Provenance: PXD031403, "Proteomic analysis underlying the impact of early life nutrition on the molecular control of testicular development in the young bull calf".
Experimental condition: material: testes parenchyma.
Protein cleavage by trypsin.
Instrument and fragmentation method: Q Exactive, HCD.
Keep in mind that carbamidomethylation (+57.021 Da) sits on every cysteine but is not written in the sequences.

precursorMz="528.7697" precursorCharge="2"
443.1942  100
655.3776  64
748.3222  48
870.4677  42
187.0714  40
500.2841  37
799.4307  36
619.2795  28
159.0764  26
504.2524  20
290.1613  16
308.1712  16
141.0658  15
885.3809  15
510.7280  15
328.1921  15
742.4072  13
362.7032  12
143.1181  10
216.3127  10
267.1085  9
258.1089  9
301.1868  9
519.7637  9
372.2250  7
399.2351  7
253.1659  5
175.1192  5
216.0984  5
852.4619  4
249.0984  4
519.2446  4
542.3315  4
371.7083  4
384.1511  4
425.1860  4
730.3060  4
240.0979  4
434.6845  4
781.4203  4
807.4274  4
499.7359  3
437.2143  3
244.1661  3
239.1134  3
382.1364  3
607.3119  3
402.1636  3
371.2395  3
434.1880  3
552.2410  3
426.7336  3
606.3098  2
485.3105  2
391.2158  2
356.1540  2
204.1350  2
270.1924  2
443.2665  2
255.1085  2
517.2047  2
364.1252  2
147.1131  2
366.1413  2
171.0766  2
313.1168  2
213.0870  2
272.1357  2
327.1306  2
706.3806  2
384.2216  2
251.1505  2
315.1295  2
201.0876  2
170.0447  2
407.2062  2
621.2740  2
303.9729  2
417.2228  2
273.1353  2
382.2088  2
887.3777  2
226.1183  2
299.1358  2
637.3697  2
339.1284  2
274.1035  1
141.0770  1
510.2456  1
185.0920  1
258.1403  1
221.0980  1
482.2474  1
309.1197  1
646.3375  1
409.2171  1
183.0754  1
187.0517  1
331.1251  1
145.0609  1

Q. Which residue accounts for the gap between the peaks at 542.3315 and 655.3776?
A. The gap is 113.0461, which matches proline (P) with oxidation, residue mass 113.0477.

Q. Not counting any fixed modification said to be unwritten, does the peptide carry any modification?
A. Yes. Modification(s): oxidation on P6.

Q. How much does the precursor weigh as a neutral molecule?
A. In daltons, 1055.525, from (m/z − 1.00728) × 2.

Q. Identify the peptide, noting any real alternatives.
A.
#1 GEAGSP[Oxidation]GIAGPK, highly likely

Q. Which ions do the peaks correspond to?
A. y7 (655.3776), y10 (870.4677), b2 (187.0714), y9 (799.4307), a2 (159.0764), y7++ (328.1921), y8 (742.4072), y8-H2O++ (362.7032), b3 (258.1089), y3 (301.1868), p-H2O++ (519.7637), y4 (372.2250), internal-AGS (216.0984), y10-H2O (852.4619), y6 (542.3315), y8++ (371.7083), b5-H2O (384.1511), b3-H2O (240.0979), y9-H2O (781.4203), y2 (244.1661), b5 (402.1636), y10-H2O++ (426.7336), y5 (485.3105), y9-H2O++ (391.2158), y1 (147.1131), internal-P[Oxidation]G (171.0766), b4 (315.1295), internal-EA (201.0876), internal-AGP (226.1183), internal-EA-H2O (183.0754), internal-GS (145.0609)

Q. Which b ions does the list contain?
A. b2, b3, b4 and b5.

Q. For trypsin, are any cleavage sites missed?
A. No missed cleavages.

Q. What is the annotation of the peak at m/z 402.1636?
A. The annotation at m/z 402.1636 is b5, which stands for the first 5 residues (GEAGS), charge 1+.

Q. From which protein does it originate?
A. Collagen alpha-1(III) chain (COL3A1, P04258), residues 294 to 305.